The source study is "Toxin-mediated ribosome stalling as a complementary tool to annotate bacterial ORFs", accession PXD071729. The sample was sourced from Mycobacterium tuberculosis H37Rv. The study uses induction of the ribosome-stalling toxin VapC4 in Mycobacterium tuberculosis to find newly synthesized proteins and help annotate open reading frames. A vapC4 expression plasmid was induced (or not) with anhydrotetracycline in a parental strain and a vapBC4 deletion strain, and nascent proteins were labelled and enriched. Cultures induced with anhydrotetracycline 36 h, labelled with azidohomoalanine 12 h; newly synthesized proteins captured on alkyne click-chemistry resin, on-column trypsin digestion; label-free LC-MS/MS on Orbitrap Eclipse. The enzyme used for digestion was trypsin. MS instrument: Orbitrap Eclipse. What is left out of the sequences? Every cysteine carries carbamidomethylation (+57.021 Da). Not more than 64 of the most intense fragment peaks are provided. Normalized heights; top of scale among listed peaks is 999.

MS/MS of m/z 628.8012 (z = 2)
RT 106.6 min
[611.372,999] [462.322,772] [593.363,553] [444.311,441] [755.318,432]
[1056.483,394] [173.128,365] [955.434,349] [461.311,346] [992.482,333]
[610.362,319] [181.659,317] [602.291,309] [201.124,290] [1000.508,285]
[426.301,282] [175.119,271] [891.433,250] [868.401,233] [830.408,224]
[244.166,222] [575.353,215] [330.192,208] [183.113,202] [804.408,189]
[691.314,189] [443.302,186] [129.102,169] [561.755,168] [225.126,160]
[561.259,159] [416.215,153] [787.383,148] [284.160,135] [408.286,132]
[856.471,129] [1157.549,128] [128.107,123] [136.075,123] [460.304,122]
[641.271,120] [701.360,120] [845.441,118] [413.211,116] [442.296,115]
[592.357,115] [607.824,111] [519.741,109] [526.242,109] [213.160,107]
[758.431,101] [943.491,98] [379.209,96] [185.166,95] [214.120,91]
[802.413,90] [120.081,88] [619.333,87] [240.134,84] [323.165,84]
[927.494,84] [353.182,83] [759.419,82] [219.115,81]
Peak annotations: 120.081 is Imm-F, 173.128 is a2, 175.119 is y1, 183.113 is b2-H2O, 201.124 is b2, 284.160 is b3-H2O, 379.209 is y3, 416.215 is internal-TSLN, 519.741 is y9-H2O²⁺, 526.242 is y4, 641.271 is y5, 691.314 is y6-CH4SO, 755.318 is y6, 868.401 is y7, 891.433 is y8-CH4SO, 955.434 is y8, 992.482 is y9-CH4SO, 1056.483 is y9
Proposed sequence: VTTSLNDM[+15.9949]GFR
ID confidence: near certain
PTMs: oxidation on M8
Elemental formula: C52H85N15O19S
Theoretical neutral mass: 1255.5867 Da
Mass error: +0.9 ppm
Bonds covered: 8 of 10
Species: Mycobacterium tuberculosis
Precursor neutral mass: 1255.588 Da
Order taken from the database: V1-T2, G9-F10
Likely interfering peptide: SAVGIEVPNTDR, 2+, precursor 629.33. Ions: 602.291 is y5, 701.360 is y6, 943.491 is y8, 1000.508 is y9